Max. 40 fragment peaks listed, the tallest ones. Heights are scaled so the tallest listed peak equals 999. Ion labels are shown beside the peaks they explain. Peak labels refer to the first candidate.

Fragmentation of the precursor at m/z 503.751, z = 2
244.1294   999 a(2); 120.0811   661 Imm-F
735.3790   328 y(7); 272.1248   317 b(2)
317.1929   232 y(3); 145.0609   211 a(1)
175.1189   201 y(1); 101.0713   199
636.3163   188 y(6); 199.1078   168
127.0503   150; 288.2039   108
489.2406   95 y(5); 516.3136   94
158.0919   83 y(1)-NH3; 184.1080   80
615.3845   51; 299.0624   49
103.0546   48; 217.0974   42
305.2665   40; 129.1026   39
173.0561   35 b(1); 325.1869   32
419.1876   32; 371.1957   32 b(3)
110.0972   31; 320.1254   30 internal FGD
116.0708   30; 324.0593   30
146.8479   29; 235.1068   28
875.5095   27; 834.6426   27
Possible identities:
* [Carbamidomethyl]-DVVFGDAAR 80%
* D[Carbamidomethyl]VVFGDAAR 10%
The peaks do not settle the modification site.
Protein match: Chaperonin GroEL (groEL, Q0KDR7) | Neutral mass: 1005.487 Da

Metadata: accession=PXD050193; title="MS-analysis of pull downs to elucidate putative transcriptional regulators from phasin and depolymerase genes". Biological source: Cupriavidus necator H16. Sample conditions: strain: Re2058/pCB113 (derived from H16); material: promoter pull-down eluate from crude protein extract; medium: mineral salts medium with canola oil and urea; treatment: promoter DNA pull-down. The sample was digested using trypsin. Spectrometer: Q Exactive HF. The software merged each recognised isotope cluster into one peak at charge 1.